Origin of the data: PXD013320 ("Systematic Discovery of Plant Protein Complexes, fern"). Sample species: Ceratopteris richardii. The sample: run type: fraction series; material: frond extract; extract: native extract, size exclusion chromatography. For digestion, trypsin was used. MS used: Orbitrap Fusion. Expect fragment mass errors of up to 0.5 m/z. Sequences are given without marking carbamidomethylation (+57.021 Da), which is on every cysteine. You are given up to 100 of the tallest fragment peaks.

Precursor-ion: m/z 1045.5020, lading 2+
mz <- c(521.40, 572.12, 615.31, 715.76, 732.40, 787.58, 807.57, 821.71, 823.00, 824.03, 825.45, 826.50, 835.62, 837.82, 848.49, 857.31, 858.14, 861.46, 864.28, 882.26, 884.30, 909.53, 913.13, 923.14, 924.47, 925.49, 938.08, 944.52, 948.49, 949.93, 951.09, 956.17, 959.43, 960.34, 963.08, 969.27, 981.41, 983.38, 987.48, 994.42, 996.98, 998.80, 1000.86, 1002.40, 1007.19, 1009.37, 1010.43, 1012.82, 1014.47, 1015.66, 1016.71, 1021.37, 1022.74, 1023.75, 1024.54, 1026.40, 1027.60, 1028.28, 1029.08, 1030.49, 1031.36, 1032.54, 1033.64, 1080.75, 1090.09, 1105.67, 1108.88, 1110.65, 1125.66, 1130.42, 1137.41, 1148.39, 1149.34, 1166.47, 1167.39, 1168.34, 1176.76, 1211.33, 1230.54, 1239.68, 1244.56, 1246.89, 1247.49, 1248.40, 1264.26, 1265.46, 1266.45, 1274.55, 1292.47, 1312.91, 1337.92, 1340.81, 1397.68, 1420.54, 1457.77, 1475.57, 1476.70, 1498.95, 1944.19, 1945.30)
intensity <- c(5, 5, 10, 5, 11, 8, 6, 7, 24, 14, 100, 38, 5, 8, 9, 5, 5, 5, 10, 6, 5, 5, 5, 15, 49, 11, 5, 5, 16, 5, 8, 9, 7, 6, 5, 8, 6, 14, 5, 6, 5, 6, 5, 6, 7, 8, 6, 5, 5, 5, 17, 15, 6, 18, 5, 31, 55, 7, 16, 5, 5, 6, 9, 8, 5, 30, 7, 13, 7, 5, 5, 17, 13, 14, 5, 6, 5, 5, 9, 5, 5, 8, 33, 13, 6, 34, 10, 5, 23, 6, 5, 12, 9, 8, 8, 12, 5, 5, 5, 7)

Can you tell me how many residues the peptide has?
20 residues in total.

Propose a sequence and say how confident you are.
{"DMTEDTGTESVVPLPNVSAK": 0.99}

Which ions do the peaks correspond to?
615.31 -> y6, 732.40 -> b7-H2O, 825.45 -> y8, 826.50 -> y8 M+1, 924.47 -> y9, 925.49 -> y9 M+1, 1023.75 -> y10, 1110.65 -> y11, 1148.39 -> b11-H2O, 1149.34 -> b11-H2O M+1, 1166.47 -> b11, 1167.39 -> b11 M+1, 1239.68 -> y12, 1247.49 -> b12-H2O, 1248.40 -> b12-H2O M+1, 1265.46 -> b12, 1266.45 -> b12 M+1, 1340.81 -> y13, 1397.68 -> y14, 1457.77 -> b14-H2O, 1475.57 -> b14, 1476.70 -> b14 M+1, 1498.95 -> y15

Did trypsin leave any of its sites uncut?
No, none.

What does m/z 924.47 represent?
m/z 924.47: y9, the last 9 residues (VPLPNVSAK), charge 1+.